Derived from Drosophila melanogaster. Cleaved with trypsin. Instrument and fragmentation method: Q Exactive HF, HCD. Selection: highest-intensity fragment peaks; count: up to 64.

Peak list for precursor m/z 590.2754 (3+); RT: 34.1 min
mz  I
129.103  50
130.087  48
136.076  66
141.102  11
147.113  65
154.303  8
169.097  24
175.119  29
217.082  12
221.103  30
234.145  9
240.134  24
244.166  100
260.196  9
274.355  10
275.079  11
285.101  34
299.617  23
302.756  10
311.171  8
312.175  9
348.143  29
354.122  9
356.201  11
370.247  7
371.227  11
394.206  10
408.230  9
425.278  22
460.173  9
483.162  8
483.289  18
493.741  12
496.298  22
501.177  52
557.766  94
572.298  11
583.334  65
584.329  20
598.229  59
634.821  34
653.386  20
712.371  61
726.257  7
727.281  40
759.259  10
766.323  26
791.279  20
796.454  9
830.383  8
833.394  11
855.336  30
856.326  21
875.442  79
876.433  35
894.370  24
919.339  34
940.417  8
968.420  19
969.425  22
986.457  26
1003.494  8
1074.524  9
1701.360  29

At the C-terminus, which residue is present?
R = arginine.

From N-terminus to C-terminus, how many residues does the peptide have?
Number of residues: 15.

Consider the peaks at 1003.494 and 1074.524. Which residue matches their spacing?
It works out to 71.030, which fits alanine (A) (residue mass 71.037).

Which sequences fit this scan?
* M[+15.9949]HSEPPAQYESAHLR 0.99

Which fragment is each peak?
175.119 is y1 +R, 496.298 is y4 +AHL, 583.334 is y5 +S, 712.371 is y6 +E, 875.442 is y7 +Y, 1003.494 is y8 +Q, 1074.524 is y9 +A, 634.821 is y11 2+ +PP, 285.101 is b2 +M[+15.9949]H, 501.177 is b4 +SE, 598.229 is b5 +P, 299.617 is b5 2+, 348.143 is b6 2+ +P, 766.323 is b7 +A, 894.370 is b8 +Q, 408.230 is y3-NH3, 986.457 is y8-NH3, 493.741 is y8-NH3 2+, 221.103 is b2-CH4SO, 354.122 is b3-H2O, 483.162 is b4-H2O, 830.383 is b8-CH4SO, 141.102 is int(PA-CO), 169.097 is int(PA), 217.082 is int(SE), 394.206 is int(PPAQ), 136.076 is immonium Y

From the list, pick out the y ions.
y1, y4, y5, y6, y7, y8, y9 and y11.